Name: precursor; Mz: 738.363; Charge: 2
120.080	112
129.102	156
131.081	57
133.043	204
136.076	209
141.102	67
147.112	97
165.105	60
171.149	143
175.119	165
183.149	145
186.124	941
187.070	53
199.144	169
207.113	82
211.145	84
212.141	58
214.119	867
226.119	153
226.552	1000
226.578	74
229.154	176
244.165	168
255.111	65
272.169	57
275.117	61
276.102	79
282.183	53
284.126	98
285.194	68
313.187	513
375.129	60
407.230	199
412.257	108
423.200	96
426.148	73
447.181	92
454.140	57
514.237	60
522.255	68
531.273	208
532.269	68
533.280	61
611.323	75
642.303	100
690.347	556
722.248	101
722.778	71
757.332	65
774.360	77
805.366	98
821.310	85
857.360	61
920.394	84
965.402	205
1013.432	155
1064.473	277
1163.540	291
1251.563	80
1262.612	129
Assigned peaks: 147.11: y1, 244.17: y2, 407.23: y3, 522.26: y4, 690.35: y6, 805.37: y7, 965.40: y8, 1064.47: y9, 1163.54: y10, 1262.61: y11, 214.12: b2, 313.19: b3, 412.26: b4, 129.10: y1-H2O, 186.12: a2, 285.19: a3, 171.15: internal VV-CO, 187.07: internal AD, 199.14: internal VV, 284.13: internal DPA, 133.04: immonium C(cam), 136.08: immonium Y
Top candidate: NVVVVC(cam)DPADYPK
Probability correct: 99%
Modified residues: carbamidomethylation on C6 | Calculated mass: 1474.7126 Da | Protein's organism: Fervidobacterium changbaicum | Measured neutral mass: 1474.711 Da | Order not fixed by the main ion series: N1-V2, P8-A9

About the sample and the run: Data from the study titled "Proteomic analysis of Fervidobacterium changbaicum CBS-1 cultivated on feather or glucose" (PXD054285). The sample material stems from Fervidobacterium changbaicum. The sample: strain: CBS-1; genome: CP026721. Proteins were cut into peptides with trypsin. Measurements were performed with Orbitrap Exploris 480 as the instrument.